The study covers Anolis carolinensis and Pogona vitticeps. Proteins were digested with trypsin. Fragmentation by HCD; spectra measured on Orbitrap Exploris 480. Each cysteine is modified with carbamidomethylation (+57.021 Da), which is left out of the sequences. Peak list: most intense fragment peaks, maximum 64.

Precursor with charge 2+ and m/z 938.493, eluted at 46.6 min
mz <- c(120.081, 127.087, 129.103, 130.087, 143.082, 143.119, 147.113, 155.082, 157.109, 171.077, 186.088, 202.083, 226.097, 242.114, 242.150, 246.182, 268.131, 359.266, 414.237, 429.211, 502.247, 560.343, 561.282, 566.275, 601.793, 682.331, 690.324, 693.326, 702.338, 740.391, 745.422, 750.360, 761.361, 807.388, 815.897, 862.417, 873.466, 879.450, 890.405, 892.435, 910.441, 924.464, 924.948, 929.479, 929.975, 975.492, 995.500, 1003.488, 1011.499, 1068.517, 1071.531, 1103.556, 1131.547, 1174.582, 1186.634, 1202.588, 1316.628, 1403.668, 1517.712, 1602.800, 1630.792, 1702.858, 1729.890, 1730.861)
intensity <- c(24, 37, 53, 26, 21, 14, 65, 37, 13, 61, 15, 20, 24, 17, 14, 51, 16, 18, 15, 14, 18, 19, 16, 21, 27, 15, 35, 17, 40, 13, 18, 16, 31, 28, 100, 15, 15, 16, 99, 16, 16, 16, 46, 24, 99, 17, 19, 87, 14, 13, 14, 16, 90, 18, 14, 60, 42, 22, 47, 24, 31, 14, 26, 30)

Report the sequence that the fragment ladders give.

The precursor m/z of 938.493 at charge 2+ translates to a neutral mass of 1874.971 Da.

y ions, from the C-terminus, starting at water plus a proton (19.018):
y1 147.113: +128.095 = K
y2 246.182: +99.069 = V
y3 359.266: +113.084 = L/I
y5 560.343: +201.077 = possibly N + S
y7 745.422: +185.079 = possibly A + N, or G + Q
y(n) 1186.634: +441.212 = residues not identified by this step
From: last y ion; to: whole peptide (MH+); difference: 689.34 = residues not identified by this step

b ions, from the N-terminus, starting at a proton (1.007):
b(n) 561.282: +560.275 = residues not identified by this step
b(n) 690.324: +129.042 = E
b(n) 761.361: +71.037 = A
b(n) 890.405: +129.044 = E
b(n) 1003.488: +113.083 = L/I
b(n) 1131.547: +128.059 = Q
b(n) 1202.588: +71.041 = A
b(n) 1316.628: +114.040 = N
b(n) 1403.668: +87.040 = S
b(n) 1517.712: +114.044 = N
b(n) 1630.792: +113.080 = L/I
Subtracting water and the last b ion from MH+: 227.18 = possibly K + V

Result: [gap 560.275]EAELQANSNLVK, incomplete where a mass is shown. L is written for L/I.

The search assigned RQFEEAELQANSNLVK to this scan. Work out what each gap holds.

560.275 = RQFE (calculated 560.271)
Calculated mass 1874.949 Da; observed 1874.971 Da.

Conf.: 90%
Marked peaks:
  120.08 imm. F
  129.10 y1-H2O
  130.09 y1-NH3
  147.11 y1
  186.09 internal-AN
  202.08 internal-NS
  242.15 internal-LQ
  246.18 y2
  359.27 y3
  414.24 internal-SNLV
  429.21 internal-NSNL
  502.25 b8++
  560.34 y5
  561.28 b4
  566.28 b9++
  601.79 b10++
  690.32 b5
  693.33 b12-H2O++
  702.34 b12++
  745.42 y7
  750.36 b13-H2O++
  761.36 b6
  807.39 b14-NH3++
  815.90 b14++
  890.41 b7
  929.48 parent-H2O++
  929.98 parent-NH3++
  975.49 a8
  1003.49 b8
  1103.56 a9
  1131.55 b9
  1174.58 a10
  1186.63 y11
  1202.59 b10
  1316.63 b11
  1403.67 b12
  1517.71 b13
  1602.80 a14
  1630.79 b14
  1702.86 y15-NH3